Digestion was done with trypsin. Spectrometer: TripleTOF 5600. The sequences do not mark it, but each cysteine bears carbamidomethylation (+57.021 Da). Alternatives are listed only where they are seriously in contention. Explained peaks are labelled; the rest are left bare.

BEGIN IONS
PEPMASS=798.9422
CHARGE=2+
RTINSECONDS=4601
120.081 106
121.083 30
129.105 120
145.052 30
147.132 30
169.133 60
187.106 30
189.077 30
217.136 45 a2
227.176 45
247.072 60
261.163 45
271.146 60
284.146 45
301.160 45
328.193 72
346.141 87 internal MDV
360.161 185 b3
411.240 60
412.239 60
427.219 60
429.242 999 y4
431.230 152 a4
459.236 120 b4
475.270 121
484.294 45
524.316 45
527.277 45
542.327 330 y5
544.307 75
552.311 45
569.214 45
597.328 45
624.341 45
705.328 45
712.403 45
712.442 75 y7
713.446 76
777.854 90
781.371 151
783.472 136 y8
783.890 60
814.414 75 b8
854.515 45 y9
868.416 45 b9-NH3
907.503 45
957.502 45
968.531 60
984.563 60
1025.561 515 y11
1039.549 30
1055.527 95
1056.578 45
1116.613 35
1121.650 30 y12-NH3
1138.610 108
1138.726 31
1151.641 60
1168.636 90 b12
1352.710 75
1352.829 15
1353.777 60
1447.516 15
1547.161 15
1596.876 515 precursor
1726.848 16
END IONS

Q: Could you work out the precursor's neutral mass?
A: Taking the proton mass 1.00728 off the m/z and then multiplying by 2 gives 1595.870 Da.

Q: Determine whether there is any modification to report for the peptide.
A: The answer is no.

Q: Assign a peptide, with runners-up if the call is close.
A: LMDVLGNAAAVLPANK
P(correct): 99%

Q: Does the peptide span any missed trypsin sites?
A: None present.

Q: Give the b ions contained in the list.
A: b3, b4, b8 and b12.

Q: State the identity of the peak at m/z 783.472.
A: The signal at m/z 783.472 is annotated y8: the last 8 residues (AAVLPANK), charge 1+.

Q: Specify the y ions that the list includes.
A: y4, y5, y7, y8, y9 and y11.